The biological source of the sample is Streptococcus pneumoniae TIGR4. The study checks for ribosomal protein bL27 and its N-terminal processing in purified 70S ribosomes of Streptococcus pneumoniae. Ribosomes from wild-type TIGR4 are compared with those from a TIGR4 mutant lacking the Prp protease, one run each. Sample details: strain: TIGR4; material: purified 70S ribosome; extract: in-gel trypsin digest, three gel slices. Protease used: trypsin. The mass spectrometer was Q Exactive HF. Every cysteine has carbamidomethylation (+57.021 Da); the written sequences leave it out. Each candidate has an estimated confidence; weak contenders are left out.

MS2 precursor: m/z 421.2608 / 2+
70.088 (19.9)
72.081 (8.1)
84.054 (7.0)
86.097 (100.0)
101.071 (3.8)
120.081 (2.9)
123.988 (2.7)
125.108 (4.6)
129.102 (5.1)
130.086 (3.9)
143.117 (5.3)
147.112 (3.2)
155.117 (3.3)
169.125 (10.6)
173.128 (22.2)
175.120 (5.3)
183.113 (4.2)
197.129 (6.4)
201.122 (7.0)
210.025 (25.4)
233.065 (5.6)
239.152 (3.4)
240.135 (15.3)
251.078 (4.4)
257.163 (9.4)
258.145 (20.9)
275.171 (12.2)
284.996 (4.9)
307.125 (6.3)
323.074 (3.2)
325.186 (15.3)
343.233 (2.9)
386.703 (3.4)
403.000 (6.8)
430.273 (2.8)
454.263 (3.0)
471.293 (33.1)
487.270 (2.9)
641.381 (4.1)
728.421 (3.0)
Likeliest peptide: LSGIPVQK (confidence 99%)
Modified residues: none; Formula: C38H68N10O11; Theoretical neutral mass: 840.5069 Da; Explained intensity: 64%; Backbone bonds with an ion: 6 of 7; From protein: ATP-dependent Clp protease, ATP-binding subunit (SP_2194, A0A0H2USJ7); Location: 487-494; Protein's organism: Streptococcus pneumoniae; Precursor neutral mass: 840.507 Da; Residues whose order the peaks leave open: P5-V6
Explained peaks:
mz,ion
72.081,Imm-V
86.097,Imm-L/I
101.071,Imm-Q
129.102,y1-H2O
130.086,y1-NH3
147.112,y1
173.128,a2
183.113,b2-H2O
197.129,int(PV)
201.122,b2
240.135,b3-H2O
258.145,b3
275.171,y2
325.186,int(PVQ)
454.263,y4-NH3
471.293,y4
728.421,y7